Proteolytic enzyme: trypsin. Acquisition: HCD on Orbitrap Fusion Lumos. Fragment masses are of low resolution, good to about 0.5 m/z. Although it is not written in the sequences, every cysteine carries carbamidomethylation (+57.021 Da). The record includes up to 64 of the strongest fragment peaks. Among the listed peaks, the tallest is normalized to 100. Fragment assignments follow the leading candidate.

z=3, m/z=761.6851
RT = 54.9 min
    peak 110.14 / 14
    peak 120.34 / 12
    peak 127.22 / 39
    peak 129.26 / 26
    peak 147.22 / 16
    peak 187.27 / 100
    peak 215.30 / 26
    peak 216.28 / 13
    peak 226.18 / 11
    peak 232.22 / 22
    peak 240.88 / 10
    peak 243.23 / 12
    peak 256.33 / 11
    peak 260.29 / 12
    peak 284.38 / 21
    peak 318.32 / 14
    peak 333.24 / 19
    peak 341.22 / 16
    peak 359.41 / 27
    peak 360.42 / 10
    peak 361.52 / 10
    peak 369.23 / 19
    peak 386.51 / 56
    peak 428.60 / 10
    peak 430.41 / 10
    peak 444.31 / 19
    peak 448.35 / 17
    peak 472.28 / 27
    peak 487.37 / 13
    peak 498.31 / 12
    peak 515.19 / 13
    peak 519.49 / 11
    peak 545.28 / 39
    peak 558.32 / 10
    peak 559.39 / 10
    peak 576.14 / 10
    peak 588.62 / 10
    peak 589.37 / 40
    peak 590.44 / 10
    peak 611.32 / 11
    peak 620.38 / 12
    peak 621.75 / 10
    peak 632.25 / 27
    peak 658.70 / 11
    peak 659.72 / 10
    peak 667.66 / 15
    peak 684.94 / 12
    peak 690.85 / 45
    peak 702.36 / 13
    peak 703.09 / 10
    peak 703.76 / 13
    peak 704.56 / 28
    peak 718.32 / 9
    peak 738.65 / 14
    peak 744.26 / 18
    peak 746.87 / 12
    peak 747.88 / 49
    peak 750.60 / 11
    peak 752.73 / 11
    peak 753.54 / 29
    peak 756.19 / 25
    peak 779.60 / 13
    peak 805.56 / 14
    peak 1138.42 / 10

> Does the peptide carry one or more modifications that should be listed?
Yes, the following: carbamylation on K3.

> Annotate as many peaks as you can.
- 187.27: a2
- 386.51: b3
- 589.37: y5
- 704.56: y6
- 215.30: b2
- 129.26: y1-H2O
- 147.22: y1
- 110.14: Imm-H
- 805.56: y7
- 703.76: y12^2
- 746.87: y13^2
- 590.44: y5+i

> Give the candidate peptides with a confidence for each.
DVK[Carbamyl]EIYSHMTCATDTQNVK [high]

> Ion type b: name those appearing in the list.
b2 and b3.

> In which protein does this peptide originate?
Guanine nucleotide-binding protein G(t) subunit alpha-1 (GNAT1, P11488, Homo sapiens), residues 311 to 329; the same sequence is also encoded elsewhere (other genes: 3).

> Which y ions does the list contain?
y1, y5, y6, y7, y12 and y13.

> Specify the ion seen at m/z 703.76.
The annotation at m/z 703.76 is y12^2, which stands for the last 12 residues (HMTCATDTQNVK), charge 2+.